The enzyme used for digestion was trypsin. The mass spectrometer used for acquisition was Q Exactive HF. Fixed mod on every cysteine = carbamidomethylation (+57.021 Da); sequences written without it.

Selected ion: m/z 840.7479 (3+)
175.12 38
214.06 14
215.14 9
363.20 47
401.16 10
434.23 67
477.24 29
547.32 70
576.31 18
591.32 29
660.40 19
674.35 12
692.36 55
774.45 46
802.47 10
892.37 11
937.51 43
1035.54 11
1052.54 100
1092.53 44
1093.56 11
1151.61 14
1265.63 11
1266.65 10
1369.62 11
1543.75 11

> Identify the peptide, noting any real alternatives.
1. KYEGLTPSTDYNVDYNLLASTR	high, 99%

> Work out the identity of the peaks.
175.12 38 y1+
214.06 14 n/a
215.14 9 internal-LT
363.20 47 y3+
401.16 10 internal-PSTD
434.23 67 y4+
477.24 29 n/a
547.32 70 y5+
576.31 18 y10++
591.32 29 b5+
660.40 19 y6+
674.35 12 b6-H2O+
692.36 55 b6+
774.45 46 y7+
802.47 10 n/a
892.37 11 n/a
937.51 43 y8+
1035.54 11 n/a
1052.54 100 y9+
1092.53 44 b10+
1093.56 11 n/a
1151.61 14 y10+
1265.63 11 y11+
1266.65 10 n/a
1369.62 11 b12+
1543.75 11 y13+

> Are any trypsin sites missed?
1 (after K1).